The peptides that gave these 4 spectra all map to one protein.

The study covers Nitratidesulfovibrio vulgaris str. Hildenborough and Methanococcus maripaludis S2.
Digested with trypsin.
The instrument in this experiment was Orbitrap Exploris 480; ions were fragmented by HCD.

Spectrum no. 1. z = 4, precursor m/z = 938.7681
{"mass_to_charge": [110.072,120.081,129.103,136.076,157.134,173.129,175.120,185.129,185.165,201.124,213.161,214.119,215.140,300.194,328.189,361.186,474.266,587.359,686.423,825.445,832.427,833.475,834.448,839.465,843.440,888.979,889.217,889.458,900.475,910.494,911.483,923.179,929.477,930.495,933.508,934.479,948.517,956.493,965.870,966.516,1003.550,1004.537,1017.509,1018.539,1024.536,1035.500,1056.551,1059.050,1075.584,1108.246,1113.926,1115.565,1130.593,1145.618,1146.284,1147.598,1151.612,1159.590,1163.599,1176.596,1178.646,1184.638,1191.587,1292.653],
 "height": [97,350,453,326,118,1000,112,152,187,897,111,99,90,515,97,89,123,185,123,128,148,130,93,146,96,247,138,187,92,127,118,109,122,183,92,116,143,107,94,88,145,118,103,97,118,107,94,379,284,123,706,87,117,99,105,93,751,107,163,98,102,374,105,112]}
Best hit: SIVLDSELEIHERIELVKKDLESGADFVIIEGR (secure, 99%)
Interpreted peaks: 110.072 Imm-H, 120.081 Imm-F, 173.129 a2, 175.120 y1, 185.165 IV-CO internal, 201.124 b2, 213.161 IV internal, 300.194 b3, 328.189 VLD internal, 361.186 y3, 474.266 y4, 587.359 y5, 686.423 y6, 833.475 y7, 839.465 y22^3, 888.979 y16^2, 930.495 y8-H2O, 948.517 y8, 965.870 y25^3, 1003.550 y26^3, 1075.584 y28^3, 1113.926 y29^3, 1151.612 y30^3, 1163.599 y11, 1184.638 y31^3, 1292.653 y12

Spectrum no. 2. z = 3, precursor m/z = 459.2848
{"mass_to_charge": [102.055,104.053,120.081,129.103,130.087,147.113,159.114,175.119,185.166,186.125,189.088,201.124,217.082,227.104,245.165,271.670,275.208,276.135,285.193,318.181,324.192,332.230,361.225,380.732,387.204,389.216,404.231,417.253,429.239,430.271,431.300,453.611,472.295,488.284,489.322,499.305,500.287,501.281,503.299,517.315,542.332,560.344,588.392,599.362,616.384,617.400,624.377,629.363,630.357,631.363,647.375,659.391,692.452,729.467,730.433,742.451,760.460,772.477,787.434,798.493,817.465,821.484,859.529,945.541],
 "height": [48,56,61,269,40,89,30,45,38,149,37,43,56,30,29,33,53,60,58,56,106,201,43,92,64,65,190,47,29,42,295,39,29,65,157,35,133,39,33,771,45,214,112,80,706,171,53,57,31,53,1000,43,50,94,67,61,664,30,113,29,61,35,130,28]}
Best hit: KAGFIVLSEVGKK (secure, 99%)
Interpreted peaks: 102.055 Imm-E, 120.081 b3-H2O^2, 129.103 y1-H2O, 130.087 y1-NH3, 147.113 y1, 186.125 GK internal, 189.088 SE-CO internal, 201.124 LS internal, 217.082 SE internal, 271.670 y5-H2O^2, 275.208 y2, 276.135 AGF internal, 285.193 VGK internal, 318.181 GFI internal, 324.192 y6^2, 332.230 y3, 380.732 y7^2, 387.204 b4-NH3, 404.231 b4, 417.253 GFIV internal, 429.239 VLSE internal, 430.271 y8^2, 431.300 y4, 453.611 parent-NH3^3, 489.322 a5, 499.305 b5-H2O, 500.287 b5-NH3, 517.315 b5, 542.332 y5-H2O, 560.344 y5, 588.392 a6, 599.362 b6-NH3, 616.384 b6, 624.377 y12^2, 629.363 y6-H2O, 647.375 y6, 729.467 b7, 742.451 y7-H2O, 760.460 y7, 798.493 b8-H2O, 859.529 y8, 945.541 b9

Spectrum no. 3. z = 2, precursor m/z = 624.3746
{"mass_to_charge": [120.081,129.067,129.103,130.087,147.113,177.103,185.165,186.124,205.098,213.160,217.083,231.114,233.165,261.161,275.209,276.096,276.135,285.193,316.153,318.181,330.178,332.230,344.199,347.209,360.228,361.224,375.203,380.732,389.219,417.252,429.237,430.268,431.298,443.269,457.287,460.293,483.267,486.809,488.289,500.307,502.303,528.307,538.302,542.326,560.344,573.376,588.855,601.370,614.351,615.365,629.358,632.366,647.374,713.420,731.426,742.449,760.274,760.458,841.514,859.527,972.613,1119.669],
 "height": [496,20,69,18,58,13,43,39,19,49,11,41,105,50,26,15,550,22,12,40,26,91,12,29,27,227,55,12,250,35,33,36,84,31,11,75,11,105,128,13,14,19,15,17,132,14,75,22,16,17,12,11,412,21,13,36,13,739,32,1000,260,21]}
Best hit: AGFIVLSEVGKK (secure, 99%)
Interpreted peaks: 120.081 Imm-F, 129.067 b2, 129.103 y1-H2O, 130.087 y1-NH3, 147.113 y1, 177.103 GF-CO internal, 185.165 IV-CO internal, 186.124 GK internal, 205.098 GF internal, 213.160 IV internal, 217.083 SE internal, 233.165 FI-CO internal, 261.161 FI internal, 275.209 y2, 276.135 b3, 285.193 VGK internal, 316.153 SEV internal, 318.181 GFI internal, 332.230 y3, 360.228 FIV internal, 361.224 a4, 380.732 y7^2, 389.219 b4, 417.252 GFIV internal, 429.237 VLSE internal, 430.268 y8^2, 431.298 y4, 460.293 a5, 486.809 y9^2, 488.289 b5, 542.326 y5-H2O, 560.344 y5, 573.376 a6, 588.855 y11^2, 601.370 b6, 615.365 parent-H2O^2, 629.358 y6-H2O, 647.374 y6, 742.449 y7-H2O, 760.458 y7, 841.514 y8-H2O, 859.527 y8, 972.613 y9, 1119.669 y10

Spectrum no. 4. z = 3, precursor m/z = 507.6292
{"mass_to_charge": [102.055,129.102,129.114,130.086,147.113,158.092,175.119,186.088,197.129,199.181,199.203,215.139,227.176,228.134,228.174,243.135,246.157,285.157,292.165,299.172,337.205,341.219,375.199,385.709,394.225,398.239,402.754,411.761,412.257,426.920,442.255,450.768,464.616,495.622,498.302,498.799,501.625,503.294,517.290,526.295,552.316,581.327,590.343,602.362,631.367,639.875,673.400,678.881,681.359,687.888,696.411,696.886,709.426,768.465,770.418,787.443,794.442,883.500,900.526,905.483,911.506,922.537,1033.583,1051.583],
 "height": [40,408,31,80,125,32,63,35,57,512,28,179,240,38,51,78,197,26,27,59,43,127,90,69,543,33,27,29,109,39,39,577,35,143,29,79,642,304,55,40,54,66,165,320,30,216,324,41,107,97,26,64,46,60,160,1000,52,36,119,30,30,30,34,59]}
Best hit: ELVKEKIENYKK (secure, 99%)
Interpreted peaks: 102.055 a1, 129.102 y1-H2O, 130.086 y1-NH3, 147.113 y1, 215.139 a2, 243.135 b2, 411.761 b7-H2O^2, 426.920 y10^3, 464.616 y11^3, 501.625 parent-H2O^3, 517.290 y8-H2O^2, 526.295 y8^2, 552.316 y4, 581.327 b5-H2O, 590.343 y9^2, 631.367 y10-NH3^2, 639.875 y10^2, 678.881 b11-H2O^2, 681.359 y5, 687.888 b11^2, 696.411 y11^2, 709.426 b6-H2O, 794.442 y6, 922.537 y7, 1033.583 y8-H2O, 1051.583 y8
Likely co-fragmented peptide: ILNAVKEAR/2 at m/z 507.31, with 175.119 y1, 227.176 b2, 246.157 y2, 341.219 b3, 375.199 y3, 412.257 b4, 503.294 y4, 602.362 y5, 673.400 y6, 768.465 b7, 787.443 y7, 900.526 y8

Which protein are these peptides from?
Phosphosulfolactate synthase (comA, Q6M0J7, Methanococcus maripaludis).

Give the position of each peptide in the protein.
ELVKEKIENYKK (39-50), KAGFIVLSEVGKK (109-121), AGFIVLSEVGKK (110-121), SIVLDSELEIHERIELVKKDLESGADFVIIEGR (122-154).

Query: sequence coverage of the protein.
58 of its 235 residues (25%).